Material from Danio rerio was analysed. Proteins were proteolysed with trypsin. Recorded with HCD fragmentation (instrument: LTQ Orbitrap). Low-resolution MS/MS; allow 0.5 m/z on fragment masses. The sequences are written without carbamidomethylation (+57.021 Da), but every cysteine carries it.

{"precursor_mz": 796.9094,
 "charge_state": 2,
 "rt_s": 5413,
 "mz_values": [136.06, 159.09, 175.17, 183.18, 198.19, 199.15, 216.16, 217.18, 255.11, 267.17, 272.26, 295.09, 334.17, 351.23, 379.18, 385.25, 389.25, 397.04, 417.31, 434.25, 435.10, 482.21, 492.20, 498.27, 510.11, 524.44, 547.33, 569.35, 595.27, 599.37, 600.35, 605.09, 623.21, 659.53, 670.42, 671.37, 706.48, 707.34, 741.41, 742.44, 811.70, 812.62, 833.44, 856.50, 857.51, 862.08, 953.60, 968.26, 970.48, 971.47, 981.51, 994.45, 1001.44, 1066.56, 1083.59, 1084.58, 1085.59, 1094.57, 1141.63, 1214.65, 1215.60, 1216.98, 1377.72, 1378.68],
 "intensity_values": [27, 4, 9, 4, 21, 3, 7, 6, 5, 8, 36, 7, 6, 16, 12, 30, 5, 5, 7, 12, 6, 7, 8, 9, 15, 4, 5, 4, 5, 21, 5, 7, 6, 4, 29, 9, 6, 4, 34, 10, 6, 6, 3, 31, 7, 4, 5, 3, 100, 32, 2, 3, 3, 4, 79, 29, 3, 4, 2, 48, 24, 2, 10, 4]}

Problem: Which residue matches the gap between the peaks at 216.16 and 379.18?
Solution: Gap 163.02: tyrosine (Y), residue mass 163.06.

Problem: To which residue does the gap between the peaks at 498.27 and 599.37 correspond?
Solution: The match is threonine (T): gap 101.10, residue mass 101.05.

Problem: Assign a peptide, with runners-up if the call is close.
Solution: GSAYMINDAATILPR (prob. 0.99)

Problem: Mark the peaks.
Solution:
| m/z | ion |
|---|---|
| 136.06 | immonium Y |
| 175.17 | y1 |
| 198.19 | b3-18 |
| 216.16 | b3 |
| 255.11 | y2-17 |
| 272.26 | y2 |
| 351.23 | a4 |
| 379.18 | b4 |
| 385.25 | y3 |
| 482.21 | a5 |
| 492.20 | b5-18 |
| 498.27 | y4 |
| 510.11 | b5 |
| 595.27 | a6 |
| 599.37 | y5 |
| 600.35 | y5 iso1 |
| 623.21 | b6 |
| 670.42 | y6 |
| 671.37 | y6 iso1 |
| 741.41 | y7 |
| 742.44 | y7 iso1 |
| 856.50 | y8 |
| 857.51 | y8 iso1 |
| 953.60 | y9-17 |
| 970.48 | y9 |
| 971.47 | y9 iso1 |
| 994.45 | b10 |
| 1066.56 | y10-17 |
| 1083.59 | y10 |
| 1084.58 | y10 iso1 |
| 1214.65 | y11 |
| 1215.60 | y11 iso1 |
| 1377.72 | y12 |
| 1378.68 | y12 iso1 |

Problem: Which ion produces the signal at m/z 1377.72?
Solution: Assignment for m/z 1377.72: y12, i.e. the last 12 residues (YMINDAATILPR), charge 1+.